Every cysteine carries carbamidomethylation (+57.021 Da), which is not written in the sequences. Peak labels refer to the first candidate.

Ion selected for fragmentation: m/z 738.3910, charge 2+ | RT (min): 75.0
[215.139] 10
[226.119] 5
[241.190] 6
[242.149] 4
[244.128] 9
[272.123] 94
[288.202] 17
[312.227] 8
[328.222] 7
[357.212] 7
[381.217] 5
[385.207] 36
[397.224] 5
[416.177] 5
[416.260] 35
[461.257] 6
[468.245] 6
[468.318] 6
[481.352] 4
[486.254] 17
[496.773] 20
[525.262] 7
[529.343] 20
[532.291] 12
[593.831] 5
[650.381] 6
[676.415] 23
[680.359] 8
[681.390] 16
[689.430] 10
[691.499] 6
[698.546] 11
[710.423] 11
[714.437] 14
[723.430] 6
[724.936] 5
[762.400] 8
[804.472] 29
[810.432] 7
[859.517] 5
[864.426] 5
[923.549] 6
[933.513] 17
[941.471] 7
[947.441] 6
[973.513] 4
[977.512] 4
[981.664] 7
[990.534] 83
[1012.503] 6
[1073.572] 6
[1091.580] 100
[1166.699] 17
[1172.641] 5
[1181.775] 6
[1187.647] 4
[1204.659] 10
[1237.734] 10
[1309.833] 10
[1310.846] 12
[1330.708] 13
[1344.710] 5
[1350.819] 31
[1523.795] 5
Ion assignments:
1091.580 y9
272.123 b2
990.534 y8
385.207 b3
416.260 y3
804.472 y6
676.415 y5
529.343 y4
288.202 y2
486.254 b4
933.513 y7
1204.659 y10
215.139 internal-LT
244.128 a2
357.212 a3
525.262 b5-H2O
328.222 internal-LLT
468.245 b4-H2O
1073.572 y9-H2O
947.441 b8
593.831 y10-H2O++
416.177 internal-TGEQ
1187.647 y10-NH3
973.513 y8-NH3
242.149 internal-IQ
Proposed peptides:
1) (+43.01)-DLLTGEQFIQLR, 99%
Mods: carbamylation on the N-terminus
Elemental formula: C65H106N18O21
Calculated monoisotopic mass: 1474.7780 Da
Mass error: -7.1 ppm
Intensity explained: 62%
Bond coverage: 9 of 11
From protein: Pre-mRNA-processing factor 39 (PRPF39, Q86UA1)
Position in protein: 258-269
Stretches of unproven order: D1-L2, L11-R12

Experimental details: Species of origin: Homo sapiens. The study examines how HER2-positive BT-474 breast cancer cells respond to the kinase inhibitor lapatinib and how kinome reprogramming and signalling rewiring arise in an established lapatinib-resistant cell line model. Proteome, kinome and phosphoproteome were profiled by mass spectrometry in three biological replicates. The sample: strain: BT-474; material: cultured breast cancer cells; extract: full proteome, hydrophilic strong anion exchange fractionation; fraction: 10. The protein sample was treated with trypsin for digestion. Fragmentation mode: HCD.